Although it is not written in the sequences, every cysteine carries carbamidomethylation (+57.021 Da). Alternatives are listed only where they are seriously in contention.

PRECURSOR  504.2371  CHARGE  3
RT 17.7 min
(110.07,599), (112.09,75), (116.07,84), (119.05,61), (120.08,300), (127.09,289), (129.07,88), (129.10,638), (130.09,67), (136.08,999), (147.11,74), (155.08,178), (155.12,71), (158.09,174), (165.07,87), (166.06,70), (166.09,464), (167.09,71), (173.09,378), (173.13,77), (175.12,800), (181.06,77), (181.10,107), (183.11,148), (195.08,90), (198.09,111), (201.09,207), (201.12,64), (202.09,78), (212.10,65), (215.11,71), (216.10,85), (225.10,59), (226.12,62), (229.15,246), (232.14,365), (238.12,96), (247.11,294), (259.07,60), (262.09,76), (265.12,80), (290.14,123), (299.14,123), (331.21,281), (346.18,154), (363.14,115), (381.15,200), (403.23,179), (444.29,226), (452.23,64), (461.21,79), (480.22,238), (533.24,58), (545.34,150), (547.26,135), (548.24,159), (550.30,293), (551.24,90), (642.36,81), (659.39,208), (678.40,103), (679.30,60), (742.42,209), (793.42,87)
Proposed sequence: VM[+15.9949]QNNDDKFLDR
Confidence: 99%
Calculated monoisotopic mass: 1509.6882 Da
Cleavages seen: 7 of 11
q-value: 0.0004
Order not fixed by the main ion series: V1-M2, Q3-D6
Annotated peaks:
imm R-NH3	112.09
imm F	120.08
y1-NH3	158.09
y1	175.12
b2-CH4SO	183.11
b2	247.11
y2	290.14
y3	403.23
y4	550.30
y5	678.40
y6	793.42
Another precursor seems to contribute: AEM[+15.9949]NTLVGR/2 at m/z 503.75, with b2 201.09, y2 232.14, y3 331.21, y4 444.29, y5 545.34, y6 659.39

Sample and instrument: The protein sample was treated with trypsin for digestion. The experiment used HCD for fragmentation.